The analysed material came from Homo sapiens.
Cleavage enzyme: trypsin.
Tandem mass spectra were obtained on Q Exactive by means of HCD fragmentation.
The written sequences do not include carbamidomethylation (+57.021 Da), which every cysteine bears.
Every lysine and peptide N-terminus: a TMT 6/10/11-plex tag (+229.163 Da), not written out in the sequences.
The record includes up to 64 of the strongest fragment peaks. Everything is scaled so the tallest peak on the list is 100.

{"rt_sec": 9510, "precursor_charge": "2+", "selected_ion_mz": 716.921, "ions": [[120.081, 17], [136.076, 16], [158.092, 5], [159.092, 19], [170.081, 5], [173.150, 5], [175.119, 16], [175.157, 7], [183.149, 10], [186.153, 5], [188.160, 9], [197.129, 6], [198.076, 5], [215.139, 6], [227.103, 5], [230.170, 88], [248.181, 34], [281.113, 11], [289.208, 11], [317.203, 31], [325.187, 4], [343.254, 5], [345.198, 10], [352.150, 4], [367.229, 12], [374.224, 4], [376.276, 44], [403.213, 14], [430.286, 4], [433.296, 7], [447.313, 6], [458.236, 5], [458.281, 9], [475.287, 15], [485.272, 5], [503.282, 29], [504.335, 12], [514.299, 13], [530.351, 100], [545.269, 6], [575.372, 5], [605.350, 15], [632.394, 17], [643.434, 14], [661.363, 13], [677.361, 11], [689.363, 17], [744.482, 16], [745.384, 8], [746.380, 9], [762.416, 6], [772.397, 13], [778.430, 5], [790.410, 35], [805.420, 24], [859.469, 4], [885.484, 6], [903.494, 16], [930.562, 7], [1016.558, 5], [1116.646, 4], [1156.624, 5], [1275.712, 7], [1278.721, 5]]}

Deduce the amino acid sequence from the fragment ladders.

Converting the precursor at m/z 716.921 (2+) to neutral mass gives 1431.827 Da.

Stepping through the y ions from the C-terminus, beginning from water plus a proton (19.018):
y1 376.276: +357.258 = K(+229.16)
y2 433.296: +57.020 = G
y3 530.351: +97.055 = P
y4 643.434: +113.083 = L/I
y5 744.482: +101.048 = T
y6 930.562: +186.080 = W
y7 1116.646: +186.084 = W
Taking the last y ion from MH+ leaves 316.19 = S with the terminal +229.16

b series, N-terminal end first, starting from the mass of a proton (1.007):
b1 317.203: +316.196 = S with the terminal +229.16
b2 503.282: +186.079 = W
b3 689.363: +186.081 = W
b4 790.410: +101.047 = T
b5 903.494: +113.084 = L/I
The last b ion falls 511.33 short of MH+ minus water, which corresponds to a gap of unknown composition

Calculated mass 1431.828 Da; matched peptide SWWTLPGK. These steps cannot tell L from I.

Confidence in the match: firm
What each peak is:
159.09 W immonium
197.13 internal-TL-H2O
215.14 internal-TL
230.17 cleaved tag
289.21 a1
317.20 b1
376.28 y1
433.30 y2
475.29 a2
485.27 b2-H2O
503.28 b2
530.35 y3
643.43 y4
661.36 a3
689.36 b3
744.48 y5
762.42 a4
772.40 b4-H2O
790.41 b4
885.48 b5-H2O
903.49 b5
930.56 y6
1116.65 y7